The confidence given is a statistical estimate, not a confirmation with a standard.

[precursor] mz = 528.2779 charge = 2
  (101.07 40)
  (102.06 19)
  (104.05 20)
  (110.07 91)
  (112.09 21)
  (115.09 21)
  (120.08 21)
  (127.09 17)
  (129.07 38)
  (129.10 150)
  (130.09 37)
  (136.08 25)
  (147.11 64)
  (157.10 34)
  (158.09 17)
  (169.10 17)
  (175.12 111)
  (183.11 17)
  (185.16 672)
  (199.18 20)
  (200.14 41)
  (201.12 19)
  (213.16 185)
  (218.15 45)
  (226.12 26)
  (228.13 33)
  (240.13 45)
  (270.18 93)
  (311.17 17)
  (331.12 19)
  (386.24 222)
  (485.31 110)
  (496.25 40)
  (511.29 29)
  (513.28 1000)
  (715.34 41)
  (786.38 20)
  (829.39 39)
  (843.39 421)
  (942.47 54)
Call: IVGASDPGPSR
How sure: high, 99%
Other candidates: n/a
Calculated monoisotopic mass: 1054.5407 Da
Precursor mass error: +0.5 ppm
Explained intensity: 76%
Bond coverage: 6 of 10
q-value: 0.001
Protein match: Transmembrane protein 163 (PCOR1329_LOCUS30373, A0ABN9SKP0)
Residues: 14-24
Observed mass: 1054.541 Da
Fragment assignments:
* 101.07 = int. GA-CO
* 112.09 = Imm-R-NH3
* 129.07 = int. GA
* 129.10 = int. VG-CO
* 157.10 = int. VG
* 158.09 = y1-NH3
* 175.12 = y1
* 185.16 = a2
* 213.16 = b2
* 228.13 = int. VGA
* 270.18 = b3
* 331.12 = int. GASD
* 496.25 = y5-NH3
* 513.28 = y5
* 715.34 = y7
* 786.38 = y8
* 843.39 = y9
* 942.47 = y10

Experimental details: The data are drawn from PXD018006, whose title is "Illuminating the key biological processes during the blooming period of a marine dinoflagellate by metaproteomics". The sample was obtained from Prorocentrum donghaiense. Sample details: material: cells (field phytoplankton); setting: coastal sea, dinoflagellate bloom area; extract: tryptic peptides, high-pH reversed-phase fraction. Protease used: trypsin. Note that the data were acquired on Q Exactive HF with HCD fragmentation.